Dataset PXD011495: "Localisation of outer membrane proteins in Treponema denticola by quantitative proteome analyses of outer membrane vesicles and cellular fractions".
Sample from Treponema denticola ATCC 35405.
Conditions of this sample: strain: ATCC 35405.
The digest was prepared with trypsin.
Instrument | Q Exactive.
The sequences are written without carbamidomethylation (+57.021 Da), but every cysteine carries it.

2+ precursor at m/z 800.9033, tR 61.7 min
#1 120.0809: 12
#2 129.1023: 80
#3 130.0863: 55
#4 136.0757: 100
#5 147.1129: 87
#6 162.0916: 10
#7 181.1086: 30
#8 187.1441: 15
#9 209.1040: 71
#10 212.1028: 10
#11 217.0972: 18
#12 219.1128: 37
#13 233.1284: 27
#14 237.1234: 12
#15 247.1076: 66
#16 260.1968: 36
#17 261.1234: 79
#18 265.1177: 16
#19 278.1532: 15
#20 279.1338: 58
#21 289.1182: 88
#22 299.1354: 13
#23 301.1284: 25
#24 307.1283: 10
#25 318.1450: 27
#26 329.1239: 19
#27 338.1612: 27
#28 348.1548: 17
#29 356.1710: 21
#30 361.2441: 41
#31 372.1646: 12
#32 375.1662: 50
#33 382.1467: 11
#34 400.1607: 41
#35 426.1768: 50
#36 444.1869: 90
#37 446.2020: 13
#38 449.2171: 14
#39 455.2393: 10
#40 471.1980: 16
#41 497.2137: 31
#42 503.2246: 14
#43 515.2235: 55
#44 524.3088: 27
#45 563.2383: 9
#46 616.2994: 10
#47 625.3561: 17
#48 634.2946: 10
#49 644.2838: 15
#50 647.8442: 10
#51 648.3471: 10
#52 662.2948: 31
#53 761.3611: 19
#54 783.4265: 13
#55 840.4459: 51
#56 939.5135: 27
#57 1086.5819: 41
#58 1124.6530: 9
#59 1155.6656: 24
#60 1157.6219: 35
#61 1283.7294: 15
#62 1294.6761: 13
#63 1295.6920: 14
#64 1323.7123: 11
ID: [Acetyl]-TYHAFVGGTTYTLK
Reliability: probable, 90%
Mods: acetylation on the N-terminus; Error: -0.8 ppm; Share of listed intensity explained: 73%; Protein's organism: Treponema denticola; Observed mass: 1599.792 Da
Fragment annotation: imm. F 120.0809 | y1-H2O 129.1023 | y1-NH3 130.0863 | imm. Y 136.0757 | y1 147.1129 | internal-HA-CO 181.1086 | internal-HA 209.1040 | internal-AF 219.1128 | internal-TY-CO 237.1234 | internal-TY-H2O 247.1076 | y2 260.1968 | internal-TY 265.1177 | a2 279.1338 | b2-H2O 289.1182 | internal-YH 301.1284 | b2 307.1283 | internal-HAF 356.1710 | y3 361.2441 | internal-YHA 372.1646 | b3-H2O 426.1768 | b3 444.1869 | internal-HAFV 455.2393 | b4-H2O 497.2137 | b4 515.2235 | y4 524.3088 | y5 625.3561 | a5 634.2946 | b5-H2O 644.2838 | y12 2+ 647.8442 | y12 2+ 13C 648.3471 | b5 662.2948 | b6 761.3611 | y7 783.4265 | y8 840.4459 | y9 939.5135 | y10 1086.5819 | y11 1157.6219 | y12 1294.6761